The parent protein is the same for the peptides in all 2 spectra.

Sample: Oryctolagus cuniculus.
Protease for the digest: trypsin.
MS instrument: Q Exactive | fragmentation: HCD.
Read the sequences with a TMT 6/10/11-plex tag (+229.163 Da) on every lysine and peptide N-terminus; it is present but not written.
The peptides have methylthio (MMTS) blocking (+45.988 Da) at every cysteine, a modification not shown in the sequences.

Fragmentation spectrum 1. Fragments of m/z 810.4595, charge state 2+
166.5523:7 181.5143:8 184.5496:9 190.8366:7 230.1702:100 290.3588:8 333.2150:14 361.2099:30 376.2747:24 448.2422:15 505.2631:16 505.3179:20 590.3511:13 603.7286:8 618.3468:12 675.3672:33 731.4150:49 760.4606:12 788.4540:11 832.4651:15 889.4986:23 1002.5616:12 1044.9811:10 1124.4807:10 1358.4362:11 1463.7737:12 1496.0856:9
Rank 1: MSGLGLTPEEK
Certainty: almost certain
Runners-up: none found
Explained peaks: tag ion at 230.1702, a1 at 333.2150, b1 at 361.2099, y1 at 376.2747, b2 at 448.2422, b3 at 505.2631, y2 at 505.3179, a4 at 590.3511, b4 at 618.3468, b5 at 675.3672, y4 at 731.4150, a6 at 760.4606, b6 at 788.4540, y5 at 832.4651, b7 at 889.4986, y7 at 1002.5616

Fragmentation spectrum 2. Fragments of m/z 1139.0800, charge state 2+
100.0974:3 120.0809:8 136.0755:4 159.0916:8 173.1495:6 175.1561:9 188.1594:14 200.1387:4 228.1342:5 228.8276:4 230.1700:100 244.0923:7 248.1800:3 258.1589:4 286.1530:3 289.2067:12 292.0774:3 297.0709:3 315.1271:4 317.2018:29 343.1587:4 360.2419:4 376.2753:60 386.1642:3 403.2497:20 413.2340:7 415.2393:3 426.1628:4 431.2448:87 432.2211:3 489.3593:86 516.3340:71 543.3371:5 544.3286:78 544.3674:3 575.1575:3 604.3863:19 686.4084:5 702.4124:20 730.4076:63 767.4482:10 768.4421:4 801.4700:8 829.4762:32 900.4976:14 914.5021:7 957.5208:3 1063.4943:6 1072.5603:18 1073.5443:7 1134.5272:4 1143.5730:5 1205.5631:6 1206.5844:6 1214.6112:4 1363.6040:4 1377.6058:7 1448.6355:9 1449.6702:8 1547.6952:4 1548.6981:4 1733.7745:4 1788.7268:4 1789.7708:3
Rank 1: SNIWVAGDAACFYDIK
Certainty: almost certain
Runners-up: none found
Explained peaks: Imm-F at 120.0809, Imm-Y at 136.0755, Imm-W at 159.0916, int NI-CO at 200.1387, int NI at 228.1342, tag ion at 230.1700, int AGD at 244.0923, int WV-CO at 258.1589, int WV at 286.1530, a1 at 289.2067, int AAC at 292.0774, int CF at 297.0709, int AGDA at 315.1271, b1 at 317.2018, int VAGD at 343.1587, y1 at 376.2753, a2 at 403.2497, b2-H2O at 413.2340, int FYD at 426.1628, b2 at 431.2448, y2 at 489.3593, a3 at 516.3340, b3 at 544.3286, y3 at 604.3863, a4 at 702.4124, b4 at 730.4076, y4 at 767.4482, b5 at 829.4762, b8 at 1072.5603

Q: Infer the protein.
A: Apoptosis-inducing factor 1, mitochondrial (AIFM1, G1SIM3).

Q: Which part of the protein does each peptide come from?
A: MSGLGLTPEEK (99-109), SNIWVAGDAACFYDIK (431-446).

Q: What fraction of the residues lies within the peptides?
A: Coverage = 27/613 residues = 4%.